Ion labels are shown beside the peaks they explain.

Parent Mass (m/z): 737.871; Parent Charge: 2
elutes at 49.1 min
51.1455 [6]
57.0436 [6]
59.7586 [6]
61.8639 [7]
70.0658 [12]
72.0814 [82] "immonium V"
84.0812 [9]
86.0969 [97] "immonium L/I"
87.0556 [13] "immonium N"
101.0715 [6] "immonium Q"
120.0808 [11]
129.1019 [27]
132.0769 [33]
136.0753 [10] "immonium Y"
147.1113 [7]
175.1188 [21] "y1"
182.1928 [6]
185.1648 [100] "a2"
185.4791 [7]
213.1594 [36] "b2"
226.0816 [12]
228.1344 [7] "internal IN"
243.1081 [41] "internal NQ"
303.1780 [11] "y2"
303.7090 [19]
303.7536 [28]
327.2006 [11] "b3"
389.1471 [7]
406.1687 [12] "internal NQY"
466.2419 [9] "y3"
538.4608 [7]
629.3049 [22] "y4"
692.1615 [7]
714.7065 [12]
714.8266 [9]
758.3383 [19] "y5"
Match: VINQYVEYYQR
Confidence: 99%
Modified residues: none | Chemical formula: C68H99N17O20 | Monoisotopic mass: 1473.7252 Da | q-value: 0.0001 | Residues the ladder does not order: V1-I2, Q4-V6

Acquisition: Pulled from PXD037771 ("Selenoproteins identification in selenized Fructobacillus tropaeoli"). The sample was sourced from Fructobacillus tropaeoli. Sample details: strain: CRL 2034; material: cell-free extract; medium: MRSf; time: 24 h growth; extract: size-exclusion chromatography selenium peak fraction, trypsin digest. Proteins were cut into peptides with trypsin. Fragmentation by HCD; spectra measured on Q Exactive HF.